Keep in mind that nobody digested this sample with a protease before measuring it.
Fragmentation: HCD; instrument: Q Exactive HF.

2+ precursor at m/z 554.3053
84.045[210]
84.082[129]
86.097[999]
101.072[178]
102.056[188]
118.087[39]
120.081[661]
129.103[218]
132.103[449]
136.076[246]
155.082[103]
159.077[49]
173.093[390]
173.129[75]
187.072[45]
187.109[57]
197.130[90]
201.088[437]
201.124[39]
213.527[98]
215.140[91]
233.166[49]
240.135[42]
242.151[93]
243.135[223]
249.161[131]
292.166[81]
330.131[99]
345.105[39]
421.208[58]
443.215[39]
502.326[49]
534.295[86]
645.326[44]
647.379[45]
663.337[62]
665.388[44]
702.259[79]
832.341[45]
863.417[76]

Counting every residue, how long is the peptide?
It has 9 residues.

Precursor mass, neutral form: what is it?
The expression (m/z − 1.00728) × 2 evaluates to 1106.596 Da.

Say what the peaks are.
| m/z | ion |
|---|---|
| 132.103 | y1 +L |
| 502.326 | y4 +KEI |
| 665.388 | y5 +Y |
| 201.088 | b2 +AE |
| 330.131 | b3 +E |
| 443.215 | b4 +L |
| 863.417 | b7 +YKE |
| 647.379 | y5-H2O |
| 173.093 | a2 |
| 215.140 | int(EL-CO) |
| 243.135 | int(EL) |
| 292.166 | int(YK) |
| 421.208 | int(YKE) |
| 534.295 | int(ELYK) |
| 84.045 | immonium E-H2O |
| 84.082 | immonium K-NH3 |
| 86.097 | immonium L/I |
| 102.056 | immonium E |
| 136.076 | immonium Y |

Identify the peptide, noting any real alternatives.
{"AEELYKEIL": "99%"}

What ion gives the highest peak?
The identity of the m/z 86.097 peak is immonium L/I: the immonium ion of leucine or isoleucine.

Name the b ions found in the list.
b2, b3, b4 and b7.